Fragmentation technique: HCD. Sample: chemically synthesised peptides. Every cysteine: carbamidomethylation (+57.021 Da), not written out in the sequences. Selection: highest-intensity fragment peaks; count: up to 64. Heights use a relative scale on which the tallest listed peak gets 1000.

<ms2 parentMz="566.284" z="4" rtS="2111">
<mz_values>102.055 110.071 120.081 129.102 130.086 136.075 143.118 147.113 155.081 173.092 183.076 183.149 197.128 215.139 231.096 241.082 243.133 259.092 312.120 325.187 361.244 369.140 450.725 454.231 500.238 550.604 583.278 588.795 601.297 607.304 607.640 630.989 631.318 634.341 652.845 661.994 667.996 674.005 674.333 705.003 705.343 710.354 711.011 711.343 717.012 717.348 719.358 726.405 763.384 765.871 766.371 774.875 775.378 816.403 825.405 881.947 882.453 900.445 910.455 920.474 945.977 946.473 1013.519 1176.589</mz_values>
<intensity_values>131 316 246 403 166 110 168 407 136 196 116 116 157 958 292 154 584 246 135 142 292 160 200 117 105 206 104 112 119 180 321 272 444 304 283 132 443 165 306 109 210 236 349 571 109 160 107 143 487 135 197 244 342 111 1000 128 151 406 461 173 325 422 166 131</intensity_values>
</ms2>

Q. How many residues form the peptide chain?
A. 20 amino acid residues.

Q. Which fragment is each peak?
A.
147.113 y1
361.244 y3
634.341 y6
763.384 y7
900.445 y8
450.725 y8^2
1013.519 y9
1176.589 y10
588.795 y10^2
652.845 y11^2
710.354 y12^2
774.875 y13^2
825.405 y14^2
550.604 y14^3
881.947 y15^2
910.455 y16^2
607.304 y16^3
945.977 y17^2
630.989 y17^3
674.005 y18^3
717.012 y19^3
243.133 b2
500.238 b5
129.102 y1-H2O
130.086 y1-NH3
765.871 y13-H2O^2
766.371 y13-NH3^2
816.403 y14-H2O^2
215.139 a2
231.096 internal TE
241.082 internal EE-H2O
259.092 internal EE
102.055 E immonium
110.071 H immonium
136.075 Y immonium
607.640 y16^3 M+1
631.318 y17^3 M+1
717.348 y19^3 M+1
775.378 y13^2 M+1
882.453 y15^2 M+1
946.473 y17^2 M+1

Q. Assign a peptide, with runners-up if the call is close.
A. IEEAGLTEDKYLHEASDTLK, 99%